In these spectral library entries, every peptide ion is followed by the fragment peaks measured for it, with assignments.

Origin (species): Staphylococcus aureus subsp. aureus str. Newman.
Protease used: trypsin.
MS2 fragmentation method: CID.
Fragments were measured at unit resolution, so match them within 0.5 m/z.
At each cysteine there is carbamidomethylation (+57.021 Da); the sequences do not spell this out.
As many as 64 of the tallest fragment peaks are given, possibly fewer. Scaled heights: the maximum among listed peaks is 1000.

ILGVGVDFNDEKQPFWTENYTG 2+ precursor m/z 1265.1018
431.3:107,
694.4:116,
758.3:106,
767.7:100,
870.4:226 "y7",
905.4:129,
932.4:104,
938.5:188 "y15^2",
1019.7:157,
1022.2:169,
1024.5:139,
1030.6:206 "b10",
1073.9:112,
1086.9:121,
1095.7:107 "b19^2",
1104.7:101,
1113.9:138,
1114.7:1000 "y9",
1117.2:149,
1152.0:276,
1152.8:140,
1159.8:149 "b11",
1168.6:189,
1177.1:375 "b20^2",
1185.8:117,
1189.8:131,
1204.7:172,
1213.5:224,
1219.0:209,
1219.7:137,
1221.6:124,
1224.6:217 "y10-H2O",
1227.8:164 "b21^2",
1230.0:333,
1237.9:153,
1242.7:377 "y10",
1243.7:106 "y10 isotope",
1247.2:280,
1247.8:170,
1250.6:113,
1288.0:134,
1355.9:123,
1370.9:164 "y11",
1397.9:387 "b13-H2O",
1399.0:298 "b13-H2O isotope",
1403.8:166,
1415.7:814 "b13",
1466.4:116,
1499.8:122 "y12",
1509.2:203,
1509.9:141,
1540.0:124,
1571.9:165,
1614.9:105 "y13",
1642.8:109 "b15-NH3",
1646.0:103,
1659.9:429 "b15",
1663.2:103,
1708.9:130,
1846.1:871 "b16",
1876.0:179 "y15",
1945.8:120,
1947.1:148 "b17",
1991.1:304 "y16"
Conf.: firm, 99%

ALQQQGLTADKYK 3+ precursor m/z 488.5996
157.2:52,
185.1:56 "b2",
313.2:15,
363.4:11,
408.0:10,
409.6:12,
410.2:14,
421.4:88,
427.4:158 "y11^3",
448.4:38 "y8^2",
458.9:14,
465.0:88 "y12^3",
466.0:10,
470.5:14,
471.3:11,
473.3:13,
476.2:13,
477.0:33,
479.1:46,
480.0:28,
503.8:20,
512.5:30 "y9^2",
553.4:11,
567.7:79,
568.5:20,
576.5:173 "y10^2",
611.0:50,
622.8:19,
623.4:11,
624.4:11,
626.5:21 "b6",
631.7:312 "y11-H2O^2 or y11-NH3^2",
632.4:137,
640.5:1000 "y11^2",
641.4:16,
659.0:12,
697.1:26 "y12^2",
725.5:15,
774.6:13,
775.6:13
Conf.: firm, 99%

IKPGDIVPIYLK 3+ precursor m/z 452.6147
129.1:14,
175.2:13,
183.2:13,
197.1:15,
242.3:31,
255.2:20,
270.2:82,
298.7:26,
310.3:19,
311.4:13,
312.7:36 "b6^2",
317.2:598 "y5^2",
323.3:13,
337.2:15,
339.5:59,
343.2:15,
347.3:13,
348.3:165,
353.2:124 "b7-H2O^2",
354.3:13,
362.2:477 "b7^2",
366.6:49,
368.3:17,
369.2:47,
381.2:16,
383.2:27,
400.3:18,
407.3:16,
408.3:17,
409.6:27,
410.6:19,
417.5:17,
423.3:15,
424.2:52,
425.3:19,
430.0:15,
434.2:75,
435.3:53,
436.3:29,
437.7:12,
440.4:15,
441.6:13,
443.5:61,
470.5:20,
482.3:13,
510.4:13,
511.3:16,
536.8:17,
557.9:97 "y10^2",
571.5:27,
577.6:23,
593.5:34,
595.4:105,
610.4:65,
621.9:27 "y11^2",
624.3:265 "b6",
625.5:21 "b6 isotope",
633.4:1000 "y5",
634.4:92 "y5 isotope",
638.5:24,
646.6:26,
723.5:261 "b7",
724.3:28,
732.6:19
Conf.: firm, 99%